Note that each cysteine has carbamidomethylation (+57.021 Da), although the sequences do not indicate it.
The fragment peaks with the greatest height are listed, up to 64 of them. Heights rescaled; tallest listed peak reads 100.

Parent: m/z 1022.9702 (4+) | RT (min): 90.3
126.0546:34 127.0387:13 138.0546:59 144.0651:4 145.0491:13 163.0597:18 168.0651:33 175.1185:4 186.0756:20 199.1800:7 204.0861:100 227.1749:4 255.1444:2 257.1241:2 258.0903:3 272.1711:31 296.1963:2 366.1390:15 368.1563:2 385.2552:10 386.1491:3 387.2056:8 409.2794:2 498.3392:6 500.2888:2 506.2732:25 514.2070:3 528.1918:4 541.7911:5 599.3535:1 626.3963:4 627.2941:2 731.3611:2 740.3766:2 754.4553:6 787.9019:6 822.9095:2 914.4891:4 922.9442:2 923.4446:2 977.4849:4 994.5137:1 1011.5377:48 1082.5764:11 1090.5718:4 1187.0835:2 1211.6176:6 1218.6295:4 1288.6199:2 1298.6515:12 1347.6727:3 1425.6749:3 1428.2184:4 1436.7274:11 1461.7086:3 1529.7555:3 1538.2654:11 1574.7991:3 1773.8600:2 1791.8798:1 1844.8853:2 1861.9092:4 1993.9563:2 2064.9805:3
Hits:
1) IICLPNHELQEN[Glycan:HexNAc2Hex5]LSEAPCQQLLPR: strong, 90%
Mods: an N-glycan of composition HexNAc2Hex5 on N12 | Molecular formula: C169H278N38O74S2 | Mass error: -2.0 ppm | Bond coverage: 19 of 23
Peak annotations: [(138.05, "ox HexNAc fragment"), (144.07, "ox HexNAc fragment"), (168.07, "ox HexNAc-2H2O"), (175.12, "y1"), (186.08, "ox HexNAc-H2O"), (199.18, "a2"), (204.09, "ox HexNAc"), (227.17, "b2"), (255.14, "y2-NH3"), (257.12, "internal QQ"), (258.09, "internal PC"), (272.17, "y2"), (366.14, "ox HexHexNAc"), (385.26, "y3"), (386.15, "internal PCQ"), (387.21, "b3"), (498.34, "y4"), (500.29, "b4"), (506.27, "y8(2+)"), (514.21, "internal PCQQ"), (528.19, "ox Hex2HexNAc"), (541.79, "y9(2+)"), (626.40, "y5"), (627.29, "internal PCQQL"), (731.36, "b12(2+)"), (740.38, "internal PCQQLL"), (754.46, "y6"), (787.90, "b13(2+)"), (822.91, "b14-NH3(2+)"), (914.49, "y7"), (922.94, "b16-NH3(2+)"), (923.44, "b16-NH3(2+)+i"), (977.48, "b8"), (994.51, "y8-NH3"), (1011.54, "y8"), (1082.58, "y9"), (1090.57, "b9"), (1187.08, "y20(2+)"), (1211.62, "y10"), (1218.63, "b10"), (1298.65, "y11"), (1347.67, "b11"), (1436.73, "Y0(2+)"), (1461.71, "b12"), (1538.27, "Y1(2+)"), (1574.80, "b13"), (1773.86, "b15-NH3"), (1844.89, "b16-NH3"), (1861.91, "b16")]

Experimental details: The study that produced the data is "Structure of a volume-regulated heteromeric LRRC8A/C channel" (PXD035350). Species in the dataset: Homo sapiens and Mus musculus. The proteins were cleaved with trypsin. Spectra were acquired on Orbitrap Exploris 480.